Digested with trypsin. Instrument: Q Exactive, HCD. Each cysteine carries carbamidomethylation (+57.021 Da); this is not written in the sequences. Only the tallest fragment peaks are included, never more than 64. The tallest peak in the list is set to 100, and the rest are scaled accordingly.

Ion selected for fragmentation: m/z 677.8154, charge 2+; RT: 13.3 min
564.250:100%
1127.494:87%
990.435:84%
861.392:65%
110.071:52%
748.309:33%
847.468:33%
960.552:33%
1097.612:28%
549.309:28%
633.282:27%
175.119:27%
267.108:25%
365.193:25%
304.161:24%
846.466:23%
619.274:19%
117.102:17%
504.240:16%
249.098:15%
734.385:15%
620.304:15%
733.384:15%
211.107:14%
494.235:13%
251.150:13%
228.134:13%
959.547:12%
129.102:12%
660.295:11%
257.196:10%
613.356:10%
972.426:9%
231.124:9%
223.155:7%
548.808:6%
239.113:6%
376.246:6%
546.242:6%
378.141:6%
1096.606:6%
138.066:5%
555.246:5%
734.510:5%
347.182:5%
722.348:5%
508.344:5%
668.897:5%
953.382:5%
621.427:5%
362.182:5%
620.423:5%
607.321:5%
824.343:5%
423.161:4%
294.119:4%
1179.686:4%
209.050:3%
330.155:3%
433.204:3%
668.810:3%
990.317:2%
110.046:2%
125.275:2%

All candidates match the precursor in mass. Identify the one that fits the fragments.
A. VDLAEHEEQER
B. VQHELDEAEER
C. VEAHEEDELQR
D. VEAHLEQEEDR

B. Matching the b and y ions to the spectrum gives 2 for A, 15 for B, 1 for C and 1 for D.

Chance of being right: 0.99
What each peak is:
110.071 immonium H
175.119 y1
211.107 b2-17
228.134 b2
239.113 int(HE-28)
249.098 int(HE-18)
267.108 int(HE)
304.161 y2
347.182 b3-18
365.193 b3
433.204 y3
494.235 b4
504.240 y4
555.246 y9-18^2
564.250 y9^2
607.321 b5
619.274 y10-18^2
633.282 y5
668.810 p-18^2
722.348 b6
748.309 y6
861.392 y7
972.426 y8-18
990.435 y8
1127.494 y9
Probable second peptide in the scan: KKHLLIGVSSDR (2+, m/z 676.90): b2 257.196, b5 620.423, y7 733.384, y8 846.466, y9 959.547, y10 1096.606